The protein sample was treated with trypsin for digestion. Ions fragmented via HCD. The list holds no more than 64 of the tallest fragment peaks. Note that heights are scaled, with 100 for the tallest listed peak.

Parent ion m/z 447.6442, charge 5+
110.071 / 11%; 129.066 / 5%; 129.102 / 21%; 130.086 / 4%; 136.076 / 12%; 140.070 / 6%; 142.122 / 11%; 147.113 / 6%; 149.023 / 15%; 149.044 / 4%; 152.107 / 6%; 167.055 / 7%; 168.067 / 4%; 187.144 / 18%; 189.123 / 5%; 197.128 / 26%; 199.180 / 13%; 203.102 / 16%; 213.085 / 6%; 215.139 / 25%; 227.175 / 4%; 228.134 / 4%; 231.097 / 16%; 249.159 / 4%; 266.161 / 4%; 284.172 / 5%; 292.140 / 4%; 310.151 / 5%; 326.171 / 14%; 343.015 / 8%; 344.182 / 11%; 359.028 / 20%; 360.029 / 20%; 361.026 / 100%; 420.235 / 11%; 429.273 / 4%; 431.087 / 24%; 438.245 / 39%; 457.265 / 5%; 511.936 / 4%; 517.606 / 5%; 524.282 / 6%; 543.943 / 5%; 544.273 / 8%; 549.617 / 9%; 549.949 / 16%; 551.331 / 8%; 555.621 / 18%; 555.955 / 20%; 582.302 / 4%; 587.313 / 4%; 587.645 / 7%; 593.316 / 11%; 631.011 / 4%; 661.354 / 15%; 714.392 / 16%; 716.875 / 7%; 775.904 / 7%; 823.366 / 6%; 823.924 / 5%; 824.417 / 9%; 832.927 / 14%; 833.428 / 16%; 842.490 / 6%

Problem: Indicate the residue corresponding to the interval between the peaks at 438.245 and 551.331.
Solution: Gap: 113.086 | Match: leucine or isoleucine (L/I) | Residue mass: 113.084

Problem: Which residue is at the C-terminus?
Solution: Lysine (K)

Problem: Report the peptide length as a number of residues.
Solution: 19 residues long.

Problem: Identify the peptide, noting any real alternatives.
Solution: LTEIINTQHENVKYLPGHK, very strong

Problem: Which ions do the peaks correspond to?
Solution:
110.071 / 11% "Imm-H"; 129.066 / 5% "n/a"; 129.102 / 21% "y1-H2O"; 130.086 / 4% "y1-NH3"; 136.076 / 12% "Imm-Y"; 140.070 / 6% "n/a"; 142.122 / 11% "n/a"; 147.113 / 6% "y1"; 149.023 / 15% "n/a"; 149.044 / 4% "n/a"; 152.107 / 6% "n/a"; 167.055 / 7% "n/a"; 168.067 / 4% "n/a"; 187.144 / 18% "a2"; 189.123 / 5% "n/a"; 197.128 / 26% "b2-H2O"; 199.180 / 13% "int II-CO"; 203.102 / 16% "int TE-CO"; 213.085 / 6% "int TE-H2O"; 215.139 / 25% "b2"; 227.175 / 4% "int II"; 228.134 / 4% "int IN"; 231.097 / 16% "int TE"; 249.159 / 4% "n/a"; 266.161 / 4% "y2-H2O"; 284.172 / 5% "y2"; 292.140 / 4% "int PGH"; 310.151 / 5% "n/a"; 326.171 / 14% "b3-H2O"; 343.015 / 8% "n/a"; 344.182 / 11% "b3"; 359.028 / 20% "n/a"; 360.029 / 20% "n/a"; 361.026 / 100% "n/a"; 420.235 / 11% "y4-H2O"; 429.273 / 4% "a4"; 431.087 / 24% "n/a"; 438.245 / 39% "y4"; 457.265 / 5% "b4"; 511.936 / 4% "n/a"; 517.606 / 5% "y13³⁺"; 524.282 / 6% "n/a"; 543.943 / 5% "n/a"; 544.273 / 8% "n/a"; 549.617 / 9% "n/a"; 549.949 / 16% "n/a"; 551.331 / 8% "y5"; 555.621 / 18% "y14³⁺"; 555.955 / 20% "y14³⁺ M+1"; 582.302 / 4% "n/a"; 587.313 / 4% "n/a"; 587.645 / 7% "n/a"; 593.316 / 11% "y15³⁺"; 631.011 / 4% "y16³⁺"; 661.354 / 15% "y11²⁺"; 714.392 / 16% "y6"; 716.875 / 7% "y12-NH3²⁺"; 775.904 / 7% "y13²⁺"; 823.366 / 6% "n/a"; 823.924 / 5% "y14-H2O²⁺"; 824.417 / 9% "y14-NH3²⁺"; 832.927 / 14% "y14²⁺"; 833.428 / 16% "b14-H2O²⁺"; 842.490 / 6% "y7"

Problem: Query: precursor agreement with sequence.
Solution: The calculated value is m/z 447.6444, and the resulting error is -0.4 ppm.

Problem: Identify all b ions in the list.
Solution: b2, b3 and b4.

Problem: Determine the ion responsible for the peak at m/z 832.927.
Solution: It is y14²⁺ at m/z 832.927: the last 14 residues (NTQHENVKYLPGHK), charge 2+.

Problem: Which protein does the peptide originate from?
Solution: Glycerol-3-phosphate dehydrogenase [NAD(+)], cytoplasmic (GPD1, P21695), residues 50 to 68.